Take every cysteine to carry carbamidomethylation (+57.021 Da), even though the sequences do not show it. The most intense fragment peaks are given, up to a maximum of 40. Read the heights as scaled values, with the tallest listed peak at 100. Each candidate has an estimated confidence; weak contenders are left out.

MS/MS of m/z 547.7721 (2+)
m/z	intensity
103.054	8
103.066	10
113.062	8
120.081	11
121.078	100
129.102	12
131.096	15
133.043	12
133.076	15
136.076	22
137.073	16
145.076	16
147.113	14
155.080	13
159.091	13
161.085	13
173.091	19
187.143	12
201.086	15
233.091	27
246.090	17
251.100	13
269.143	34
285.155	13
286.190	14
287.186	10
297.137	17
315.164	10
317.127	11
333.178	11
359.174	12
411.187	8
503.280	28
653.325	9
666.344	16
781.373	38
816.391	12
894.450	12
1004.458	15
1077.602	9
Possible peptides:
  EAIDYGLADK (confidence 99%)
Chemical formula: C48H75N11O18 | Theoretical neutral mass: 1093.5292 Da | Matched intensity: 30% | Backbone bonds with an ion: 6 of 9 | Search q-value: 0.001 | Protein's organism: Physcomitrium patens | Measured neutral mass: 1093.530 Da | Order not fixed by the main ion series: E1-A2, G6-L7, A8-D9
Ions assigned: 147.11 -> y1, 333.18 -> y3, 503.28 -> y5, 666.34 -> y6, 781.37 -> y7, 894.45 -> y8, 201.09 -> b2, 129.10 -> y1-H2O, 315.16 -> y3-H2O, 411.19 -> b4-H2O, 173.09 -> a2, 136.08 -> imm Y

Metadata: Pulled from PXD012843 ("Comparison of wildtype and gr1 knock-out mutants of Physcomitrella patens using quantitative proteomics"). Species: Physcomitrium patens. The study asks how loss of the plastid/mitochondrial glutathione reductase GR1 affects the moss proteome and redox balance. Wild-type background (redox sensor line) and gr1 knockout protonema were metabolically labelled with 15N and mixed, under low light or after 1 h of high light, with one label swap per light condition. Digestion enzyme: trypsin. Mass spectrometer Q Exactive, fragmentation HCD.